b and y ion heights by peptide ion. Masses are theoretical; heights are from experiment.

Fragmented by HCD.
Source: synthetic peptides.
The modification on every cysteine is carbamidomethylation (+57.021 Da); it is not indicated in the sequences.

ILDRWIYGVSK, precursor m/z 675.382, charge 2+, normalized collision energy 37
147.113	52	y1+
227.175	7	b2+
234.145	100	y2+
277.153	3	y5++
333.213	8	y3+
342.202	2	b3+
342.695	3	b5++
390.235	18	y4+
498.303	33	b4+
504.785	3	y8++
553.298	13	y5+
618.840	4	y10++
666.382	5	y6+
684.383	23	b5+
797.467	30	b6+
852.461	2	y7+
960.530	16	b7+
1008.562	3	y8+
1017.552	100	b8+
1116.620	22	b9+
1123.589	9	y9+
1203.652	7	b10+
1236.674	7	y10+

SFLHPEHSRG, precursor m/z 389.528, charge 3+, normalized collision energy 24
235.108	12	b2+
341.667	31	y6++
410.196	37	y7++
466.738	57	y8++
540.273	26	y9++
682.327	100	y6+

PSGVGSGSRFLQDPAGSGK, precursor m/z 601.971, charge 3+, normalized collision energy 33
147.113	11	y1+
185.092	27	b2+
204.134	18	y2+
242.114	23	b3+
291.166	12	y3+
341.182	11	b4+
348.188	20	y4+
393.199	1	b9++
398.203	1	b5+
419.225	5	y5+
466.733	1	b10++
516.278	100	y6+
523.275	2	b11++
587.304	2	b12++
631.305	8	y7+
631.828	2	y12++
644.818	13	b13++
660.339	7	y13++
703.855	10	y14++
728.863	1	b15++
732.365	56	y15++
759.363	3	y8+
781.900	9	y16++
810.410	49	y17++
853.926	79	y18++
872.447	2	y9+
932.458	1	b10+
1019.516	2	y10+
1463.724	1	y15+

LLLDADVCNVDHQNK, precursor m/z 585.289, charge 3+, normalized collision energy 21
147.113	1	y1+
227.175	28	b2+
261.156	1	y2+
263.640	1	y4++
321.154	1	y5++
340.259	2	b3+
389.214	1	y3+
427.709	1	y7++
455.286	1	b4+
507.725	1	y8++
557.259	2	y9++
614.772	3	y10++
641.300	1	y5+
650.291	8	y11++
707.804	24	y12++
740.369	1	y6+
764.346	100	y13++
820.888	9	y14++
854.411	1	y7+
1014.442	1	y8+
1113.511	1	y9+
1228.537	1	y10+

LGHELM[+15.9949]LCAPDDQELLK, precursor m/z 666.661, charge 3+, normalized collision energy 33
147.113	15	y1+
187.144	6	y3++
260.197	8	y2+
308.172	6	b3+
349.171	17	b6++
373.281	6	y3+
405.713	7	b7++
437.214	11	b4+
479.248	57	y8++
502.324	4	y4+
514.767	4	y9++
521.246	2	b9++
550.298	13	b5+
630.382	8	y5+
697.334	42	b6+
745.409	18	y6+
810.418	21	b7+
860.436	21	y7+
957.489	100	y8+
970.448	10	b8+
1028.526	20	y9+
1041.486	8	b9+
1188.557	5	y10+

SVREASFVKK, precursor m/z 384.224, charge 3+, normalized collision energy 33
147.113	100	y1+
172.108	6	b3++
187.108	12	b2+
187.642	4	y3++
236.629	11	b4++
261.176	9	y4++
272.148	4	b5++
275.208	87	y2+
304.692	7	y5++
343.209	41	b3+
374.276	49	y3+
472.251	61	b4+
482.782	16	y8++
502.780	4	b9++
521.345	32	y4+
532.317	14	y9++
543.289	52	b5+
608.377	17	y5+
630.321	56	b6+
679.414	2	y6+
777.389	13	b7+

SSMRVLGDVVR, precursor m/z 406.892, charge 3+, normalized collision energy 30
175.071	12	b2+
175.119	21	y1+
187.132	1	y3++
231.610	7	b4++
244.645	1	y4++
274.187	15	y2+
281.144	2	b5++
373.256	40	y3+
457.283	15	y8++
462.213	25	b4+
488.283	15	y4+
522.803	100	y9++
545.304	71	y5+
561.281	26	b5+
566.319	79	y10++
658.388	12	y6+
674.365	3	b6+
731.387	2	b7+
757.457	8	y7+
846.414	6	b8+

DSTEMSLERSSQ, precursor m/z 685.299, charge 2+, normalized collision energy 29
147.076	31	y1+
203.066	8	b2+
234.108	10	y2+
304.114	6	b3+
321.140	3	y3+
360.188	1	y6++
433.157	19	b4+
469.224	2	y8++
477.242	23	y4+
564.197	4	b5+
584.269	2	y10++
606.284	39	y5+
651.229	2	b6+
719.368	33	y6+
806.400	100	y7+
937.441	66	y8+
1049.457	8	b9+
1066.483	23	y9+
1136.489	5	b10+
1167.531	5	y10+
1223.521	8	b11+

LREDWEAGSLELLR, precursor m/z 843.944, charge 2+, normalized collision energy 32
175.119	45	y1+
270.192	9	b2+
288.203	7	y2+
399.235	3	b3+
401.287	23	y3+
514.262	100	b4+
643.804	7	b11++
700.341	9	b5+
700.346	9	b12++
730.446	4	y6+
787.467	16	y7+
829.384	21	b6+
858.504	46	y8+
900.421	7	b7+
957.442	3	b8+
987.547	24	y9+
1044.474	9	b9+
1157.559	4	b10+
1173.626	87	y10+
1286.601	30	b11+
1288.653	12	y11+
1399.685	11	b12+
1417.696	19	y12+
1512.769	11	b13+

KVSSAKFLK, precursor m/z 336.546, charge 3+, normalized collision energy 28
147.113	100	y1+
228.171	6	b2+
260.197	63	y2+
347.218	7	y6++
390.734	21	y7++
407.265	34	y3+
431.263	7	b8++
440.269	21	y8++
473.272	12	b5+
535.360	8	y4+
606.397	13	y5+
693.429	21	y6+
780.461	31	y7+

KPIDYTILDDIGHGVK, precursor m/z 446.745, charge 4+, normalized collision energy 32
147.113	48	y1+
220.634	4	y4++
226.155	15	b2+
246.181	5	y2+
303.203	29	y3+
305.687	25	y6++
339.239	17	b3+
359.692	7	b6++
363.201	25	y7++
420.714	56	y8++
440.262	23	y4+
454.266	49	b4+
477.256	66	y9++
497.283	100	y5+
533.798	7	y10++
610.367	58	y6+
617.329	79	b5+
718.377	98	b6+
725.394	62	y7+
831.461	21	b7+
840.421	100	y8+
953.505	29	y9+